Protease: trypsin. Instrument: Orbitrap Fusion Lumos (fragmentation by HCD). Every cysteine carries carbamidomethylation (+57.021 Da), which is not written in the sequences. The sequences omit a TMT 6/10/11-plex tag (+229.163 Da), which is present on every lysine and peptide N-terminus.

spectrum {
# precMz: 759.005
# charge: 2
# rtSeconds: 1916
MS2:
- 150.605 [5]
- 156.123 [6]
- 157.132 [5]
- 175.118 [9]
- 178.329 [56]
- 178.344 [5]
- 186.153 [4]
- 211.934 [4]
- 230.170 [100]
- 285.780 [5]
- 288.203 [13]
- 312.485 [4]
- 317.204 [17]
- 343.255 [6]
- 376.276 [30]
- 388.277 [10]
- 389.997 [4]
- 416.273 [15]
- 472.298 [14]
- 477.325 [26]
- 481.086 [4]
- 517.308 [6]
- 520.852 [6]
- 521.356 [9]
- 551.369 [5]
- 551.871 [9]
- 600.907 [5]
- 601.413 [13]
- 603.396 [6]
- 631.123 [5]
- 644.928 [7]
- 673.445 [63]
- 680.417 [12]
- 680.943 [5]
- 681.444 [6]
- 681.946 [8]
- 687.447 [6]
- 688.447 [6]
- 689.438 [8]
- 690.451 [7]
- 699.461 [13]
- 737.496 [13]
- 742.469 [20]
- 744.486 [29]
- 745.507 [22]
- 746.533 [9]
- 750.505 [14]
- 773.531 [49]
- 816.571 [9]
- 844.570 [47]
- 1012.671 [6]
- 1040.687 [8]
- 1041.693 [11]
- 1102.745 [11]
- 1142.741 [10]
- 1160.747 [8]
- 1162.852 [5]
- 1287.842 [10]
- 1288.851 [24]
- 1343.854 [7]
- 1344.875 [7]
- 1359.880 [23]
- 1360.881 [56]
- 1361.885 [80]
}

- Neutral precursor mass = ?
  The neutral mass is 1515.995 Da, from (m/z − 1.00728) × 2.

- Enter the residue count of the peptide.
  8 residues.

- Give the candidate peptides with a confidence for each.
  SVKAPVTK
Confidence in the match: firm
Other possibilities: n/a

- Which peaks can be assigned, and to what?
  * 230.170 = whole tag
* 673.445 = y(4)
* 773.531 = b(3)
* 844.570 = b(4)
* 376.276 = y(1)
* 744.486 = y(5)
* 477.325 = y(2)
* 317.204 = b(1)
* 416.273 = b(2)
* 750.505 = prec-NH3++
* 388.277 = a(2)
* 816.571 = a(4)
* 1040.687 = b(6)
* 520.852 = b(6)++
* 551.369 = y(6)++
* 600.907 = y(7)++